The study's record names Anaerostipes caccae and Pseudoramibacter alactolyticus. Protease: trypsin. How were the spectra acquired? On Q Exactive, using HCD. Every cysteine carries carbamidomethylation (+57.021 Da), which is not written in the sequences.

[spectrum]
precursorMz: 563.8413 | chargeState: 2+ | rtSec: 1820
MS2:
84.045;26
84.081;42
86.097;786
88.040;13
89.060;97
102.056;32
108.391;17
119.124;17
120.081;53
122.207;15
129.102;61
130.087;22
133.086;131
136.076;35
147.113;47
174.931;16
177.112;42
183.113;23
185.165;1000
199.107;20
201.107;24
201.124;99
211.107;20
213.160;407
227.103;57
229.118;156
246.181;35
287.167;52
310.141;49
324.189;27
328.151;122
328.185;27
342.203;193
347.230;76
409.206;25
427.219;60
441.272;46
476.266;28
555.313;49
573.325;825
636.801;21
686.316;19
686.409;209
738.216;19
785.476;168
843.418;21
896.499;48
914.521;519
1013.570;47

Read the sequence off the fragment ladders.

The precursor has m/z 563.8413 and charge 2+, which gives a neutral mass of 1125.668 Da.

The y ions, taken from the C-terminus, build up from water plus a proton (19.018):
y1 147.113: +128.095 = K
y2 246.181: +99.068 = V
y3 347.230: +101.049 = T
y5 573.325: +226.095 = a gap (could be E + P, in either order)
y6 686.409: +113.084 = L/I
y7 785.476: +99.067 = V
y8 914.521: +129.045 = E
MH+ minus the last y ion: 212.15 = a gap (could be L/I + V, in either order)

The b ladder begins at 1.007 (a proton) and is read from the N-terminus:
b2 213.160: +212.153 = a gap (could be L/I + V, in either order)
b3 342.203: +129.043 = E
b4 441.272: +99.069 = V

Sequence with mass gaps: <gap 212.153>EVL<gap 226.095>TVK. Leu and Ile weigh the same, so both are written L.

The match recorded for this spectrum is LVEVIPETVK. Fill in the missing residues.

The gap of 212.153 is LV, calculated 212.152.
The gap of 226.095 is PE, calculated 226.095.
Whole peptide: calculated 1125.665 Da, measured 1125.668.

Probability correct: 0.99
Peak labels:
- 185.17: a2
- 573.33: y5
- 86.10: L/I immonium
- 914.52: y8
- 213.16: b2
- 686.41: y6
- 342.20: b3
- 785.48: y7
- 229.12: internal VE
- 328.15: internal PET
- 201.12: internal TV
- 347.23: y3
- 129.10: y1-18
- 427.22: internal PETV
- 227.10: internal PE
- 287.17: y5^2+
- 310.14: internal PET-18
- 555.31: y5-18
- 147.11: y1
- 441.27: b4
- 84.08: K-17 immonium
- 246.18: y2
- 102.06: E immonium
- 324.19: b3-18
- 328.19: internal VEV
- 84.05: E-18 immonium
- 183.11: internal TV-18
- 130.09: y1-17
- 199.11: internal PE-28
- 211.11: internal VE-18